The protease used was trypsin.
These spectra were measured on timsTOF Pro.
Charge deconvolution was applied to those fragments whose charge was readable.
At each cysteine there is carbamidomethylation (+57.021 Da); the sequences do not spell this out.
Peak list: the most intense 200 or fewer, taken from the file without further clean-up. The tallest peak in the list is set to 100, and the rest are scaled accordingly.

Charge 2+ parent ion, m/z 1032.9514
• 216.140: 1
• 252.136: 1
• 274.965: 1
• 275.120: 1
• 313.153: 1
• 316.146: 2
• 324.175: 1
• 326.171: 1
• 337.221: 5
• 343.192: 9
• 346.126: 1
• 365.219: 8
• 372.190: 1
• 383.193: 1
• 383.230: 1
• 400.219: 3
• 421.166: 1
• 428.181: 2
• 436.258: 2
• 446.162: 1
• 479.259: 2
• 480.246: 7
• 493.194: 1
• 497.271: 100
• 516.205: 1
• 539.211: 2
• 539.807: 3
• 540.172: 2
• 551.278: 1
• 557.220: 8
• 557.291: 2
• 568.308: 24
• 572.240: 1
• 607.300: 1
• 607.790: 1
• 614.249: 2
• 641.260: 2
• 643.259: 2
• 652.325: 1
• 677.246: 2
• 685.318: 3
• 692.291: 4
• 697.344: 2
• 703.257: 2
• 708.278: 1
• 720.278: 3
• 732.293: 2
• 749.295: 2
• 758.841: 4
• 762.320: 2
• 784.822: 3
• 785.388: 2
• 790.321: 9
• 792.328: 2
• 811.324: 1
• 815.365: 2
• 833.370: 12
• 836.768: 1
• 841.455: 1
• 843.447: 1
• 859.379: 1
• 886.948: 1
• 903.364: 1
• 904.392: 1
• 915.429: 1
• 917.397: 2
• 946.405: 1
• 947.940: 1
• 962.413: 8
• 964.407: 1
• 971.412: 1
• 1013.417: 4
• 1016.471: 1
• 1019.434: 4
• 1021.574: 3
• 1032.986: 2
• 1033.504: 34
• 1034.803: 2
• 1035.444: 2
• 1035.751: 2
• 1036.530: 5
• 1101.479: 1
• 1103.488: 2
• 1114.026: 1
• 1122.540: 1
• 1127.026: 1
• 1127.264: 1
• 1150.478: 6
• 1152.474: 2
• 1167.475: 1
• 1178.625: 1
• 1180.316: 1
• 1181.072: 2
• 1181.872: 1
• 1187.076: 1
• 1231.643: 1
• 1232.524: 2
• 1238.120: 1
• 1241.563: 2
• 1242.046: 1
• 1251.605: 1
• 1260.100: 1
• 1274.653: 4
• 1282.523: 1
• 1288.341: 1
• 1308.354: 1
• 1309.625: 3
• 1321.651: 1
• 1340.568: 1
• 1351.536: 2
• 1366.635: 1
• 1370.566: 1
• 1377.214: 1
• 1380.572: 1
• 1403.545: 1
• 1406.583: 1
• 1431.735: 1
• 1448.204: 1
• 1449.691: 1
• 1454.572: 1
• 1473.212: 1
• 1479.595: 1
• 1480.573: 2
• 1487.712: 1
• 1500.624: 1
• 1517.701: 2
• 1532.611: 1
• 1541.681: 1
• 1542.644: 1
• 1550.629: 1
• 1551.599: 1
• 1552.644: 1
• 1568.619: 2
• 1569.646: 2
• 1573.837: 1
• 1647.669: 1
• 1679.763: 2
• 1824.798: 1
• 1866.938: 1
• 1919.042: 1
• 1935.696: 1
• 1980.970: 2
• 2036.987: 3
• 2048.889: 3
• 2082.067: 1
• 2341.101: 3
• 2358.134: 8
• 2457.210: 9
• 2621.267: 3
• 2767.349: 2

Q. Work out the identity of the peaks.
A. 343.192 is y3; 400.219 is y4; 497.271 is y5; 568.308 is y6; 697.344 is y7; 915.429 is y9; 1103.488 is y11; 1232.524 is y12; 313.153 is b3; 428.181 is b4; 557.220 is b5; 720.278 is b6; 833.370 is b7; 962.413 is b8; 1019.434 is b9; 1150.478 is b10; 1568.619 is b14; 326.171 is y3-17; 383.193 is y4-17; 480.246 is y5-17; 551.278 is y6-17; 539.211 is b5-18; 703.257 is b6-17; 815.365 is b7-18; 1351.536 is b12-17; 1479.595 is b13-18; 1480.573 is b13-17; 1550.629 is b14-18; 1551.599 is b14-17; 1647.669 is b15-18; 692.291 is a6; 252.136 is internal PGP; 346.126 is internal TDE; 365.219 is internal PGPI

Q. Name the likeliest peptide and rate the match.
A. NPTDEYLEGMMSEAPGPIN
Match probability: 0.99
Runners-up: nothing close

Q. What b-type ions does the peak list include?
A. b3, b4, b5, b6, b7, b8, b9, b10 and b14.

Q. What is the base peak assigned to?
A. Peak m/z 497.271 -> y5: the last 5 residues (PGPIN), charge 1+.

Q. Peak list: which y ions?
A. y3, y4, y5, y6, y7, y9, y11 and y12.